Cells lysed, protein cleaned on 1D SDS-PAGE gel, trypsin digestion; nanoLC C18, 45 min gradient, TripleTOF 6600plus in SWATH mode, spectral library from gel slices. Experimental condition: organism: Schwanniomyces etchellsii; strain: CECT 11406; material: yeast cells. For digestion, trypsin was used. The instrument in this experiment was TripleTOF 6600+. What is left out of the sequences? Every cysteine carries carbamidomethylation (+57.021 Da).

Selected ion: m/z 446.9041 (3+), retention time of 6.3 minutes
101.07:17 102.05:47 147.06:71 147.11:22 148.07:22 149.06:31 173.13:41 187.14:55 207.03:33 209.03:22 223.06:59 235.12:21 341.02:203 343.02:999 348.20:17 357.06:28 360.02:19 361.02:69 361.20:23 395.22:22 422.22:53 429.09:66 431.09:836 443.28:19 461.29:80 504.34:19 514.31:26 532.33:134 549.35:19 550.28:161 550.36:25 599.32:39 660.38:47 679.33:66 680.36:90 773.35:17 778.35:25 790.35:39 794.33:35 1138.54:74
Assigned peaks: 147.11 -> y1 +K, 422.22 -> y4 +SST, 550.28 -> y6 +GA, 679.33 -> y7 +E, 235.12 -> b2 +HP, 348.20 -> b3 +L, 461.29 -> b4 +I, 532.33 -> b5 +A, 660.38 -> b6 +Q, 395.22 -> b7++ +E, 790.35 -> y8-NH3, 443.28 -> b4-H2O, 514.31 -> b5-H2O, 101.07 -> immonium Q, 102.05 -> immonium E
Candidates:
#1 HPLIAQEGASSTK (very high)
Mods: none
Formula: C57H95N17O20
Theoretical neutral mass: 1337.6939 Da
Error: -2.6 ppm
Share of listed intensity explained: 21%
Bonds covered: 8 of 12
Residues the ladder does not order: H1-P2, G8-A9, S10-T12